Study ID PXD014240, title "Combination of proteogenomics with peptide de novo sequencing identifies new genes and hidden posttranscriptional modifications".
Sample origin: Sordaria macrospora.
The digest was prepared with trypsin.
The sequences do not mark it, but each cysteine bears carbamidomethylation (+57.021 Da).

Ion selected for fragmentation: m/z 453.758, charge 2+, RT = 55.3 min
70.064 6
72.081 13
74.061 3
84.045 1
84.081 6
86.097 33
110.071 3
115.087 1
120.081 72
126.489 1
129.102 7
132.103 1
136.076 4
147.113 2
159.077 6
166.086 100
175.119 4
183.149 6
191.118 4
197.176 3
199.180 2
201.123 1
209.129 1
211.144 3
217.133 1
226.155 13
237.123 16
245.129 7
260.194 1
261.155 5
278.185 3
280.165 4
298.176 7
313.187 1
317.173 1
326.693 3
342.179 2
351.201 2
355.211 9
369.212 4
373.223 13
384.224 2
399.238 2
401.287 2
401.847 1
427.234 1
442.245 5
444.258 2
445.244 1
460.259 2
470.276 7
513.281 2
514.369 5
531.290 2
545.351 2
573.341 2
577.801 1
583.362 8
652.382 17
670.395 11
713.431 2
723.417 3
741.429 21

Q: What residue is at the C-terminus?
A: F = phenylalanine.

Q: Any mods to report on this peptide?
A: No, there is none to report.

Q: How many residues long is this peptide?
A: Its length is 8 residues.

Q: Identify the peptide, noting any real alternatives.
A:
  KPFPISAF, probability 99%

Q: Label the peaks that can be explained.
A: imm. P at 70.06, imm. K-NH3 at 84.08, imm. L/I at 86.10, imm. F at 120.08, int(SA) at 159.08, y1 at 166.09, int(PI-CO) at 183.15, int(IS) at 201.12, b2-NH3 at 209.13, int(PI) at 211.14, int(PF-CO) at 217.13, b2 at 226.16, y2 at 237.12, int(PF) at 245.13, int(PIS-H2O) at 280.17, int(PIS) at 298.18, b6-H2O++ at 326.69, int(PFP) at 342.18, b3-H2O at 355.21, int(PISA) at 369.21, b3 at 373.22, p-NH3++ at 445.24, b4 at 470.28, b5 at 583.36, b6-H2O at 652.38, b6 at 670.40, a7 at 713.43, b7-H2O at 723.42, b7 at 741.43

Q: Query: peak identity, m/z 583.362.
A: The signal at m/z 583.362 is annotated b5: the first 5 residues (KPFPI), charge 1+.

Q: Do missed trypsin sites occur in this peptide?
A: None present.